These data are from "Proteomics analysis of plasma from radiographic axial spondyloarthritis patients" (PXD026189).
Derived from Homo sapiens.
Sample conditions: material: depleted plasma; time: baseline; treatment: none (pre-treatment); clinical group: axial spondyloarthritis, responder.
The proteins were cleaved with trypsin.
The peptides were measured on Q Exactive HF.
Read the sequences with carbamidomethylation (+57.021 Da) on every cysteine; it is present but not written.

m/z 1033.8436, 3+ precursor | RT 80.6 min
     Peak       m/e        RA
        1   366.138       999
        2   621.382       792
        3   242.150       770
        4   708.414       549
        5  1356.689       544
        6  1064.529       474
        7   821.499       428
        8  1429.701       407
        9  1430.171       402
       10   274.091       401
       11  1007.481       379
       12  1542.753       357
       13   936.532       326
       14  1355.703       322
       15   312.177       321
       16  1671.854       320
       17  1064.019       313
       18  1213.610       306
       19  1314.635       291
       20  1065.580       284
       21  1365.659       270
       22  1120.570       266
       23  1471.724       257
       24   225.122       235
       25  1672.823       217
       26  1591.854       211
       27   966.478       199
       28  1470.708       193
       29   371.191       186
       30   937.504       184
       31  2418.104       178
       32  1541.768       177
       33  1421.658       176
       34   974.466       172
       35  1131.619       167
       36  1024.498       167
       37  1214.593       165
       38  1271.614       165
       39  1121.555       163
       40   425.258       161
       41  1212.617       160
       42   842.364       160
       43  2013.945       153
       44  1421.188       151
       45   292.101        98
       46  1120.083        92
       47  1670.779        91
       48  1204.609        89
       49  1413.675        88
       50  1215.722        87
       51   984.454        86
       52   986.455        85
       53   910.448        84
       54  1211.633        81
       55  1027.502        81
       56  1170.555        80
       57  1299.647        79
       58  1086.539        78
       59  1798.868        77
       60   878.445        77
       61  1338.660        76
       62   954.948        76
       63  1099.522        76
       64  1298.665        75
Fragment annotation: 225.122 -> b2-NH3 | 242.150 -> b2 | 312.177 -> y2 | 371.191 -> b3 | 425.258 -> y3 | 621.382 -> y5 | 708.414 -> y6 | 821.499 -> y7 | 842.364 -> b7-H2O | 936.532 -> y8 | 954.948 -> y17-H2O 2+ | 1007.481 -> y18 2+ | 1064.019 -> y19 2+ | 1064.529 -> y19 2+ M+1 | 1065.580 -> y9 | 1086.539 -> b9 | 1120.570 -> y20 2+ | 1204.609 -> y21-H2O 2+ | 1212.617 -> y10 | 1213.610 -> y21 2+ | 1299.647 -> y11 | 1314.635 -> y23 2+ | 1338.660 -> y12-H2O | 1356.689 -> y12 | 1421.188 -> y25-NH3 2+ | 1429.701 -> b12 | 1471.724 -> y13 | 1542.753 -> y14 | 1798.868 -> y16 | 2013.945 -> y18
Peptide: LQETSN[Deamidated]WLLSQQQADGSFQ[Deamidated]DLSPVIHR, 0.80; or LQETSNWLLSQQQADGSFQ[Deamidated]DLSPVIHR with an M+1 precursor, 0.15
A deamidated peptide is hard to tell from a heavier isotope of the unmodified one.
Protein: Complement C4-B (C4B, P0C0L5); Organism: Homo sapiens; Observed mass: 3098.509 Da